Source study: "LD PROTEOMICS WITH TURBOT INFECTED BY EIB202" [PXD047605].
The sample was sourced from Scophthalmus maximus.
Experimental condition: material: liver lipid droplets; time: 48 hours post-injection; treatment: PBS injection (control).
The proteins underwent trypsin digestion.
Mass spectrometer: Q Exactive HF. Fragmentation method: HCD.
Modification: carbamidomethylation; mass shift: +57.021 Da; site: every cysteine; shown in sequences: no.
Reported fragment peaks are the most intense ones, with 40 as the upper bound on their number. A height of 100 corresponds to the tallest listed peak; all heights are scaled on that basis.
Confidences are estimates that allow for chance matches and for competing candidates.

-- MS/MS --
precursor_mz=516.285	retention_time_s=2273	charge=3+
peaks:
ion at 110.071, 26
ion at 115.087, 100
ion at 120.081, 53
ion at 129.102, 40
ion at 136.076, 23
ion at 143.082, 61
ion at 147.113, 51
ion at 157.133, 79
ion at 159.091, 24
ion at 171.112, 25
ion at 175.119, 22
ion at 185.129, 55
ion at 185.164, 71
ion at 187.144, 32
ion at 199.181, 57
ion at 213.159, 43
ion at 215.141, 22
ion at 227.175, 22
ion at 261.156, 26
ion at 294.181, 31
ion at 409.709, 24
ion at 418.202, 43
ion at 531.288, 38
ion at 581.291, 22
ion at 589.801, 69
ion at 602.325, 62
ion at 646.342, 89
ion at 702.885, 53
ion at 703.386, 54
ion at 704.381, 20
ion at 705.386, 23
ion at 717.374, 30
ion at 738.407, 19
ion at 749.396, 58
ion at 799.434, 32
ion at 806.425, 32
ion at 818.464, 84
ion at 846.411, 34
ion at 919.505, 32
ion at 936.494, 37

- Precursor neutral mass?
  Neutral mass = 3 × (m/z − 1.00728) = 1545.833 Da.

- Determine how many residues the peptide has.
  13 residues in total.

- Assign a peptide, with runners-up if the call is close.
  - AALLNQHYQITFK (confident)

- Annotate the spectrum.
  {"a2": 115.087, "y10 2+": 646.342, "y9 2+": 589.801, "b2": 143.082, "y11 2+ M+1": 703.386, "y11 2+": 702.885, "Imm-F": 120.081, "y1": 147.113, "y1-H2O": 129.102, "y7": 936.494, "y6": 799.434, "y2": 294.181, "Imm-H": 110.071, "Imm-Y": 136.076, "y9-NH3 2+": 581.291, "y12 2+": 738.407}

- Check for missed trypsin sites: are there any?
  No, none.

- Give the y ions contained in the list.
  y1, y2, y6, y7, y9, y10, y11 and y12.